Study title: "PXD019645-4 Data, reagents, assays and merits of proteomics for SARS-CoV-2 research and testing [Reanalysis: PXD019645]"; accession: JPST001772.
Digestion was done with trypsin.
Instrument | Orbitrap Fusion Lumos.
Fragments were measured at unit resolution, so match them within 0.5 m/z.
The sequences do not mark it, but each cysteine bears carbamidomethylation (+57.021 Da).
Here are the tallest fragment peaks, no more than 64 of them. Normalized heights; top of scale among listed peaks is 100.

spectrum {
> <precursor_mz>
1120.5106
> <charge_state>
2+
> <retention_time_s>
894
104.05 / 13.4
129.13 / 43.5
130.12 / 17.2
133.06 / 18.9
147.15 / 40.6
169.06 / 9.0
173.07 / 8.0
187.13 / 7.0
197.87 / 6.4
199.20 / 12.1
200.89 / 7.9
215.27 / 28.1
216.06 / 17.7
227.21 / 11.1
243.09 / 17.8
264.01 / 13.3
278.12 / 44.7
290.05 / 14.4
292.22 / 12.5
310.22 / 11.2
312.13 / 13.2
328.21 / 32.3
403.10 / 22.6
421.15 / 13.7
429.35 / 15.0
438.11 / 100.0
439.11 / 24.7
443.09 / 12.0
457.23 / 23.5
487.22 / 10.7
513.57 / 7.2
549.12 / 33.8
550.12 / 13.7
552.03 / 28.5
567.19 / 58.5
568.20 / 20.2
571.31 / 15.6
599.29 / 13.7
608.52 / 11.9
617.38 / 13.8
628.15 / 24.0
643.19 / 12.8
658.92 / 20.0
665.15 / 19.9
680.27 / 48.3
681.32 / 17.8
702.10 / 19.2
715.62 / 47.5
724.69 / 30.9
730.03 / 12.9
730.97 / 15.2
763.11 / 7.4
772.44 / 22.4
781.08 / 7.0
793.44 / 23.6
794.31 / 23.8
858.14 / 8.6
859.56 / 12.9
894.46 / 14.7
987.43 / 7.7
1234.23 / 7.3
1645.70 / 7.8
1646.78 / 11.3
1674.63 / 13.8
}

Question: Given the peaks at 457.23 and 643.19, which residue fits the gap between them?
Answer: Between the peaks lies a gap of 185.96, matching tryptophan (W), for which the residue mass is 186.08.

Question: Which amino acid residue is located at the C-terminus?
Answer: That is lysine (K).

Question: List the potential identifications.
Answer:
  GQDRWSQEDMLTLLECMK | 99%

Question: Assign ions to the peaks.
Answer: {"147.15": "y1 +K", "278.12": "y2 +M", "438.11": "y3 +C", "567.19": "y4 +E", "680.27": "y5 +L", "793.44": "y6 +L", "894.46": "y7 +T", "457.23": "b4", "643.19": "b5 +W", "987.43": "b8 +SQE", "617.38": "b10++ +DM", "724.69": "b12++ +LT", "781.08": "b13++ +L", "129.13": "y1-H2O", "421.15": "y3-NH3", "169.06": "b2-NH3", "1645.70": "a14", "104.05": "immonium M", "568.20": "y4 isotope", "681.32": "y5 isotope"}

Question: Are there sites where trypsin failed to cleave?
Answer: 1, on the C-terminal side of R4.

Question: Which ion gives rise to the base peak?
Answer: m/z 438.11 corresponds to y3, i.e. the last 3 residues (CMK), charge 1+.

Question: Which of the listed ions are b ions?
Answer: b4, b5, b8, b10, b12 and b13.